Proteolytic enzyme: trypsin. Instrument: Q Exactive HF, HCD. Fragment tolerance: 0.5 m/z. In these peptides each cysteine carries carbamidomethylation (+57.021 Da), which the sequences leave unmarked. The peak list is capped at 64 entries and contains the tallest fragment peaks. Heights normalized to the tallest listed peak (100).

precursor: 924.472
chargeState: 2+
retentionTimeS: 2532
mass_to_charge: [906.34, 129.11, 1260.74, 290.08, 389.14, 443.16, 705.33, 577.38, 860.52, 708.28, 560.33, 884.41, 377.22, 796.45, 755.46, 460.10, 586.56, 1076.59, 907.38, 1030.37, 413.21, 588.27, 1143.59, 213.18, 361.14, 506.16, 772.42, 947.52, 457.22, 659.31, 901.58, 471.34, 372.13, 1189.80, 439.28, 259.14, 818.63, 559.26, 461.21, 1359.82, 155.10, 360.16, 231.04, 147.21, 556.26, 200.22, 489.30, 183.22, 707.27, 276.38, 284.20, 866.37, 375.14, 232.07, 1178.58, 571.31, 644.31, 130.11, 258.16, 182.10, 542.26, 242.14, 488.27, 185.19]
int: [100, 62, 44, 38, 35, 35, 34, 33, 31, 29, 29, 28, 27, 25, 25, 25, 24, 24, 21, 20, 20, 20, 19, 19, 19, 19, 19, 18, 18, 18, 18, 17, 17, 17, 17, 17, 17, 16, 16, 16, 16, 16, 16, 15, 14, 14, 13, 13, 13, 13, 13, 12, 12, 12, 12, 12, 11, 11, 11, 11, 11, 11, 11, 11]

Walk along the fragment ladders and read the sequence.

Neutral precursor mass: 1846.929 Da, from m/z 924.472 at charge 2+.

With water plus a proton (19.018) as the starting point, the y ladder from the C-terminus reads:
y1 147.21: +128.19 = K/Q
y3 377.22: +230.01 = tentatively D + D, or E + T, or M + V, order unknown
y4 506.16: +128.94 = E
y5 577.38: +71.22 = A
y6 705.33: +127.95 = K/Q
y8 947.52: +242.19 = tentatively E + L/I, or K/Q + N, order unknown
y9 1076.59: +129.07 = E
y11 1260.74: +184.15 = tentatively A + L/I, or P + S, order unknown
y12 1359.82: +99.08 = V
Delta mass, final y ion to intact peptide (MH+): 488.12 = a stretch of undetermined residues

We read the b series from the N-terminus, starting from a proton (1.007):
b2 200.22: +199.21 = tentatively A + K/Q, order unknown
b3 360.16: +159.94 = C(+57.02)
b4 489.30: +129.14 = E
b5 588.27: +98.97 = V
b6 659.31: +71.04 = A
b7 772.42: +113.11 = L/I
b8 901.58: +129.16 = E
b9 1030.37: +128.79 = E
b10 1143.59: +113.22 = L/I

So far the sequence reads {199.21}CEVALEEL(K/Q)AE{230.01}(K/Q), with masses in place of the unread parts. I and L are not distinguished.

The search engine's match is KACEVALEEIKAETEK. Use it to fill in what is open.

199.21: KA, 199.132 by calculation
230.01: TE, 230.090 by calculation
Total: 1846.935 Da calculated, 1846.929 Da from the precursor.

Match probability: 99%
Fragment assignments: y_1-H2O = 129.11, y_1 = 147.21, b_2-H2O = 182.10, b_2-NH3 = 183.22, b_2 = 200.22, y_2-H2O = 258.16, y_2-NH3 = 259.14, b_3 = 360.16, y_3 = 377.22, y_4-H2O = 488.27, b_4 = 489.30, y_4 = 506.16, y_5-H2O = 559.26, a_5 = 560.33, b_5-NH3 = 571.31, y_5 = 577.38, b_5 = 588.27, b_6 = 659.31, y_6 = 705.33, b_7-NH3 = 755.46, b_7 = 772.42, y_15(2+) = 860.52, b_8-NH3 = 884.41, b_8 = 901.58, y_8 = 947.52, b_9 = 1030.37, y_9 = 1076.59, b_10 = 1143.59, y_11 = 1260.74, y_12 = 1359.82